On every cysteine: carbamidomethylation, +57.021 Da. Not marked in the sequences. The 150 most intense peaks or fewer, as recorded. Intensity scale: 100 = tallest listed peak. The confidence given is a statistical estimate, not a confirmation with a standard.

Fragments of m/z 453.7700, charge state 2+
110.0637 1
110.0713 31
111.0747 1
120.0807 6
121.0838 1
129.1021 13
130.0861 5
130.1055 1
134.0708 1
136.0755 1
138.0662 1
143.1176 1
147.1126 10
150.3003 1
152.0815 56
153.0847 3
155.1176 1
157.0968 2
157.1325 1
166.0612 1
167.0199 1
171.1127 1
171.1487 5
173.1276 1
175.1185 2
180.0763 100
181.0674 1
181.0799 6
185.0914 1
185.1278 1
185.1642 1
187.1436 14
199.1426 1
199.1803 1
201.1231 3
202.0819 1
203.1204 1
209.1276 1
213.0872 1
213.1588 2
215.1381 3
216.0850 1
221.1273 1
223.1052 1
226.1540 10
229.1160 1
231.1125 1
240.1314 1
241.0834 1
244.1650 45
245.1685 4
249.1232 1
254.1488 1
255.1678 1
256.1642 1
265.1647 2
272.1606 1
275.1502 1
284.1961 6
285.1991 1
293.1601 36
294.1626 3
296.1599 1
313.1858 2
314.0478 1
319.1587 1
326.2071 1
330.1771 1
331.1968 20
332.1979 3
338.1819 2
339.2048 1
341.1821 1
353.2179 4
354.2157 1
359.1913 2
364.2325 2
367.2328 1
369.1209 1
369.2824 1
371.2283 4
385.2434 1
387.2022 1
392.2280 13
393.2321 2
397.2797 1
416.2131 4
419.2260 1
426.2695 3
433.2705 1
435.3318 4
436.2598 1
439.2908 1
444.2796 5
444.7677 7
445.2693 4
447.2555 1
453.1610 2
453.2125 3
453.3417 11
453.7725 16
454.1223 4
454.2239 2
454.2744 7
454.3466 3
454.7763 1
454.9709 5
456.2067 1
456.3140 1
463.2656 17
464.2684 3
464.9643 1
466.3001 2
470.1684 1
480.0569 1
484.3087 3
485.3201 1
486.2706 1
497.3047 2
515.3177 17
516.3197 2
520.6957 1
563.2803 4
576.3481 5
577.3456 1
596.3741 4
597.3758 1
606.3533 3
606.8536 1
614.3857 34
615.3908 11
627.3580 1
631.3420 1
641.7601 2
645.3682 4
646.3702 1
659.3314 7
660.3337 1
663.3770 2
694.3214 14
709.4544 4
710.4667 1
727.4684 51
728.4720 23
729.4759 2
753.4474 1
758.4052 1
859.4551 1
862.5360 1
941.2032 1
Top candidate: (ac)-HLVALSPK
Est. probability: 90%
Monoisotopic mass: 905.5335 Da
Share of listed intensity explained: 80%
Bond coverage: 7 of 7
Protein: Corticosteroid-binding globulin (SERPINA6, P08185)
Protein's organism: Homo sapiens
Assignments: 110.0713 is immonium H; 111.0747 is immonium H+i; 129.1021 is y1-H2O; 130.0861 is y1-NH3; 130.1055 is y1-H2O+i; 143.1176 is VA-CO internal; 147.1126 is y1; 152.0815 is a1; 153.0847 is a1+i; 157.0968 is SP-CO internal; 157.1325 is AL-CO internal; 171.1127 is VA internal; 173.1276 is LS-CO internal; 180.0763 is b1; 181.0799 is b1+i; 185.0914 is SP internal; 185.1278 is AL internal; 185.1642 is LV-CO internal; 201.1231 is LS internal; 213.1588 is LV internal; 226.1540 is y2-H2O; 244.1650 is y2; 245.1685 is y2+i; 254.1488 is ALS-H2O internal; 265.1647 is a2; 272.1606 is ALS internal; 275.1502 is b2-H2O; 284.1961 is LVA internal; 285.1991 is LVA internal+i; 293.1601 is b2; 294.1626 is b2+i; 313.1858 is y3-H2O; 331.1968 is y3; 332.1979 is y3+i; 371.2283 is VALS internal; 392.2280 is b3; 393.2321 is b3+i; 397.2797 is LVAL internal; 426.2695 is y4-H2O; 444.2796 is y4; 444.7677 is p-H2O²⁺; 445.2693 is p-H2O²⁺+i; 453.7725 is p²⁺; 454.2744 is p²⁺+i; 454.7763 is p²⁺+2i; 463.2656 is b4; 464.2684 is b4+i; 497.3047 is y5-H2O; 515.3177 is y5; 516.3197 is y5+i; 576.3481 is b5; 596.3741 is y6-H2O; 597.3758 is y6-H2O+i; 614.3857 is y6; 615.3908 is y6+i; 645.3682 is b6-H2O; 646.3702 is b6-H2O+i; 663.3770 is b6; 709.4544 is y7-H2O; 727.4684 is y7; 728.4720 is y7+i; 729.4759 is y7+2i

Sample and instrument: Species of origin: Homo sapiens. Digestion of the proteins employed trypsin. Which fragmentation method? HCD.